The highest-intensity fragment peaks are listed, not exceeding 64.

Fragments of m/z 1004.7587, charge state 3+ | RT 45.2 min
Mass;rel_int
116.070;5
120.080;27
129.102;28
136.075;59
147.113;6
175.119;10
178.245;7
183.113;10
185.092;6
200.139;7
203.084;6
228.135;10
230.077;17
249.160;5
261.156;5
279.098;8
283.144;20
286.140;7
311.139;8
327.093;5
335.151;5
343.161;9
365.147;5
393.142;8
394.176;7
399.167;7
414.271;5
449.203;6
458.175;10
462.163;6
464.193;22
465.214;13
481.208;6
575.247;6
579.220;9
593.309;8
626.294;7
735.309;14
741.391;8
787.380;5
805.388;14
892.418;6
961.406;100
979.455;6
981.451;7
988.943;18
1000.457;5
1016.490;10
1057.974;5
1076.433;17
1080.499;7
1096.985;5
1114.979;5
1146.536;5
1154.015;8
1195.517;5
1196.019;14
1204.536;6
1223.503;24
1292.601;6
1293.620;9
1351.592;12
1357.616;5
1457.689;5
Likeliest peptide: FYM(+15.99)M(+15.99)TNSEPWDNLKFDPEGVDEC(+57.02)R
Estimated confidence: 99%
Modifications: oxidation on M3, oxidation on M4 and carbamidomethylation on C23; Precursor mass error: +4.3 ppm; Intensity explained: 65%; Organism: Prevotella intermedia; Measured neutral mass: 3011.254 Da
Assigned peaks: y1 175.119 | y2 335.151 | y3 464.193 | y4 579.220 | y6 735.309 | y8 961.406 | y8 2+ 481.208 | y9 1076.433 | y10 1223.503 | y11 1351.592 | y16 2+ 988.943 | y18 2+ 1096.985 | y19 2+ 1154.015 | y20 2+ 1204.536 | b2 311.139 | b3 458.175 | y20-H2O 2+ 1195.517 | y20-NH3 2+ 1196.019 | b3-CH4SO 394.176 | a2 283.144 | internal-NL-CO 200.139 | internal-NL 228.135 | internal-DN 230.077 | internal-EGV 286.140 | internal-DNL 343.161 | internal-PWD 399.167 | internal-PWDNL 626.294 | Imm-F 120.080 | Imm-Y 136.075

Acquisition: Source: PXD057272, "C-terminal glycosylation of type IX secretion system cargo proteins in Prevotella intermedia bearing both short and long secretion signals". The analysed material came from Prevotella intermedia ATCC 25611 = DSM 20706. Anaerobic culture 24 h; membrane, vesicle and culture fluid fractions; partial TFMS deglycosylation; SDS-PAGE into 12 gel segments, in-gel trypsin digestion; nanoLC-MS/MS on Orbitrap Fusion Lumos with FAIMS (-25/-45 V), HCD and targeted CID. The sample: strain: ATCC 25611; medium: brain-heart infusion and tryptic soy broth with hemin, vitamin K and cysteine; time: 24 h growth. Cleavage enzyme: trypsin. Mass spectrometer used: Orbitrap Fusion Lumos.